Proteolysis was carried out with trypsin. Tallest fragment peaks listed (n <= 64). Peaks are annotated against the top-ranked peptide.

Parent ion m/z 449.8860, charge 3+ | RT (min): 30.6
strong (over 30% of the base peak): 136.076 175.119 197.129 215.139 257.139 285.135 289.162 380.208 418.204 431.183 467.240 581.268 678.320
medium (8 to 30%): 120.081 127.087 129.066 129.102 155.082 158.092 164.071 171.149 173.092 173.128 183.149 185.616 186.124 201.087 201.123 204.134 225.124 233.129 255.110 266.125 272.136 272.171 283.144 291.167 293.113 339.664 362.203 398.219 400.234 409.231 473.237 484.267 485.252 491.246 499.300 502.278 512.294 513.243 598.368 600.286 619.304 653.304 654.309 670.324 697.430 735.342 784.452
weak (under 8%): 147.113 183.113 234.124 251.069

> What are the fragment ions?
y(1) +R 175.119, y(2) +N 289.162, y(3) +E 418.204, y(4) +Y 581.268, y(5) +P 678.320, y(5)²⁺ 339.664, y(6) +G 735.342, b(2) +HF 285.135, b(3) +I 398.219, b(4) +S 485.252, b(6) +QG 670.324, y(1)-NH3 158.092, y(2)-NH3 272.136, b(3)-H2O 380.208, b(4)-H2O 467.240, b(4)-H2O²⁺ 234.124, b(6)-NH3 653.304, a(2) 257.139, GP-CO internal 127.087, GP internal 155.082, IS-CO internal 173.128, IS-H2O internal 183.113, IS internal 201.123, YE internal 293.113, immonium F 120.081, immonium Y 136.076

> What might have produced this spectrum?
{"HFISQGPYENR": "secure"}

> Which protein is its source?
Vacuolar proton pump subunit B (PTSG_07986, F2UGX4, Salpingoeca rosetta), residues 444 to 454.

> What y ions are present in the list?
y1, y2, y3, y4, y5 and y6.

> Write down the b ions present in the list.
b2, b3, b4 and b6.